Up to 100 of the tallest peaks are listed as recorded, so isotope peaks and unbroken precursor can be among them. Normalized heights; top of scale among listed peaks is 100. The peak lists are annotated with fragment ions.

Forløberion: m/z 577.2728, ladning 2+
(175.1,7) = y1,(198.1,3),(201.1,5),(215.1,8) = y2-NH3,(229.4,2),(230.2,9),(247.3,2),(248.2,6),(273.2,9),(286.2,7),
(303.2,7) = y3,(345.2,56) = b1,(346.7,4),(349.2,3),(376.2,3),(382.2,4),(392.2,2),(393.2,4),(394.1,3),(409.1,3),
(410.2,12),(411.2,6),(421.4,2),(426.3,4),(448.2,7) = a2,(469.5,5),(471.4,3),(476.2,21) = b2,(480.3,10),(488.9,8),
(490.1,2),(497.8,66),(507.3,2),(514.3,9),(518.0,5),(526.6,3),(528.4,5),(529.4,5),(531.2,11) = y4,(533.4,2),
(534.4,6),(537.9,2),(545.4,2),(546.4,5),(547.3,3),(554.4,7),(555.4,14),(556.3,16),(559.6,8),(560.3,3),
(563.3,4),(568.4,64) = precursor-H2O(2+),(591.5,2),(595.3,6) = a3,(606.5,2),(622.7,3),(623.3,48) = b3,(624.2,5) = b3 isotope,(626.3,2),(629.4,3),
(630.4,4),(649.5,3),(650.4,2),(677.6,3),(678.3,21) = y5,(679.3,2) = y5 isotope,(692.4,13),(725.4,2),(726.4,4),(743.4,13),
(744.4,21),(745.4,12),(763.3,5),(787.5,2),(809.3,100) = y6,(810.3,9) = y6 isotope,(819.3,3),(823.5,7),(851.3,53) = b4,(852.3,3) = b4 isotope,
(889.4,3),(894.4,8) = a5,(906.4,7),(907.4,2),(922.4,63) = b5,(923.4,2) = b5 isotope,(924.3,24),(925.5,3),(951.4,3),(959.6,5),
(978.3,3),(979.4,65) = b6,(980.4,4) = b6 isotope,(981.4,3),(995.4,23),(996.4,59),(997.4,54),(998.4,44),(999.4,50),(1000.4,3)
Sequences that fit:
#1 [+229.1629]-DMFC[+125.0477]AGR (firm, 99%)
Modifications: a TMT 6/10/11-plex tag on the N-terminus and N-ethylmaleimide on C4; Chemical formula: C46[13C]4H77N12[15N]O14S2; Theoretical neutral mass: 1152.5259 Da; Mass error: +4.5 ppm; Intensity explained: 46%; Bond coverage: 6 of 6; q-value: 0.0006

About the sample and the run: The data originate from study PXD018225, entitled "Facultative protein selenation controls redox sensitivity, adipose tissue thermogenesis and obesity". This one is from Mus musculus. The peptides result from digestion with trypsin. Recorded with CID fragmentation (instrument: LTQ Orbitrap Velos). Fragments were measured at unit resolution, so match them within 0.5 m/z.